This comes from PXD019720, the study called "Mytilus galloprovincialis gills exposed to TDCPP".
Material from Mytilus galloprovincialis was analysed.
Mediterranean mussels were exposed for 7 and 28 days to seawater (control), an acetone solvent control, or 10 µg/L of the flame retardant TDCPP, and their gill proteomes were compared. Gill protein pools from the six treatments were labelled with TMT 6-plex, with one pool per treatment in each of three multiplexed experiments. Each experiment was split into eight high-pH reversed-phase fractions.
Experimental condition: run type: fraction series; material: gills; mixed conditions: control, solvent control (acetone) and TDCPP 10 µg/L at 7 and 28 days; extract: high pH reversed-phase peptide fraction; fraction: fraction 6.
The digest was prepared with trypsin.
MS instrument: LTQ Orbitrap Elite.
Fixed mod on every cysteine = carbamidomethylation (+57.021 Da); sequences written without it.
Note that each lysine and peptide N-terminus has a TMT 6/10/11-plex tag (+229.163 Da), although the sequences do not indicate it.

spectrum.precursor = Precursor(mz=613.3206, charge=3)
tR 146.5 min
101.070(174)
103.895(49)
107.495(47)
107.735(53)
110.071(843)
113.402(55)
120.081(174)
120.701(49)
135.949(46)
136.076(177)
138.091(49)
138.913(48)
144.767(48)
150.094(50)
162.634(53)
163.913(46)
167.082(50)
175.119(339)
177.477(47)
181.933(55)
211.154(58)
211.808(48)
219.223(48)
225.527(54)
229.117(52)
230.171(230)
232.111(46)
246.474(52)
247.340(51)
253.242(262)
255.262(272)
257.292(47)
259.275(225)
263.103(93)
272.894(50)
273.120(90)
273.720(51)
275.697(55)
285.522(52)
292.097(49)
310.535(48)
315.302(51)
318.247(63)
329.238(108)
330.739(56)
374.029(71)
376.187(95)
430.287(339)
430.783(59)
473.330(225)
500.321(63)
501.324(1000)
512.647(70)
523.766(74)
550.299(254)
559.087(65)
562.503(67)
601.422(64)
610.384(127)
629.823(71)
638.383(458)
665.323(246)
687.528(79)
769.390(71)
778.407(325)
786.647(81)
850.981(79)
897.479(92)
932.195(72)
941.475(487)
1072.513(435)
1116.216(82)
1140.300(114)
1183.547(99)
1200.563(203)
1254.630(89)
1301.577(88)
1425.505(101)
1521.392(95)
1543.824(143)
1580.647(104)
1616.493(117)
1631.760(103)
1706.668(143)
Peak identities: y1 (175.12), y4 (550.30), y5 (665.32), y6 (778.41), y7 (941.48), y8 (1072.51), y9 (1200.56), b1 (329.24), b2 (430.29), b3 (501.32), b4 (638.38), b6 (897.48), y2-NH3 (273.12), y9-NH3 (1183.55), a3 (473.33), a4 (610.38), int. LD (229.12), int. DF (263.10), int. LDF (376.19), Imm-Q (101.07), Imm-H (110.07), Imm-F (120.08), Imm-Y (136.08), whole tag (230.17)
Candidate peptides:
- VTAHQMYLDFLDR: secure
Modified residues: only the fixed ones; Chemical formula: C80[13C]4H129N20[15N]O23S; Monoisotopic mass: 1836.9395 Da; Matched intensity: 59%; Cleavages seen: 10 of 12; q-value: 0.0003; Protein's organism: Mytilus galloprovincialis; Measured neutral mass: 1836.940 Da; Order not fixed by the main ion series: F10-D12